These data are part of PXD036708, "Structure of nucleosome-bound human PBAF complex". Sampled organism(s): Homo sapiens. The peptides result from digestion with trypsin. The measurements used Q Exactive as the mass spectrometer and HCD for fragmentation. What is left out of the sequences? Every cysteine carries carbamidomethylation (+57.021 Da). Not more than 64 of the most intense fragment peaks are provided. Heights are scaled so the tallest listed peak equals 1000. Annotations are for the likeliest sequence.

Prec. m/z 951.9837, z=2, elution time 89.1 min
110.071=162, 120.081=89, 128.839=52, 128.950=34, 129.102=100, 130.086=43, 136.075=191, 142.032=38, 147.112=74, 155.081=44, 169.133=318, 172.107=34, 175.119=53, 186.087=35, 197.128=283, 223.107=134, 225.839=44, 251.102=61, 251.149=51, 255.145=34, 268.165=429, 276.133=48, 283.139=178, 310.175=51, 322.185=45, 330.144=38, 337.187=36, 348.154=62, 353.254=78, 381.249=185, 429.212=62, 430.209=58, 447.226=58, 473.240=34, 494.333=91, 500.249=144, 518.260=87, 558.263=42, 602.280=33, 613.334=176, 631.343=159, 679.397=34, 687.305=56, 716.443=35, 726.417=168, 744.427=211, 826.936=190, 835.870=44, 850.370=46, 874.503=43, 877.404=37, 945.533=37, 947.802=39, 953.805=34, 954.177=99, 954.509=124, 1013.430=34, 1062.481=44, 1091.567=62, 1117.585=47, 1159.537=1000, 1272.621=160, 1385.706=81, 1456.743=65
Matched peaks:
120.08  Imm-F
129.10  y1-H2O
130.09  y1-NH3
136.08  Imm-Y
147.11  y1
155.08  internal PG
169.13  internal PV-CO
186.09  internal GQ
197.13  internal PV
223.11  a2
251.10  b2
268.17  internal PVA
276.13  internal QF
283.14  internal PGQ
310.18  y2
330.14  b3-H2O
348.15  b3
381.25  internal PVAL
429.21  b4-H2O
430.21  internal PGQF
447.23  b4
473.24  y3
494.33  internal PVALI
500.25  b5-H2O
518.26  b5
558.26  internal PGQFQ
602.28  y4
613.33  b6-H2O
631.34  b6
687.31  internal PGQFQE
726.42  b7-H2O
744.43  b7
826.94  y14²⁺
877.40  y6
1062.48  y8
1159.54  y9
1272.62  y10
1385.71  y11
1456.74  y12
Leading candidate: SYPVALIPGQFQEYYK (almost certain)
Modifications: none
Precursor error: -1.8 ppm
Matched intensity: 80%
Bond coverage: 12 of 15
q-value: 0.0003
Protein's organism: Homo sapiens
Neutral mass: 1901.953 Da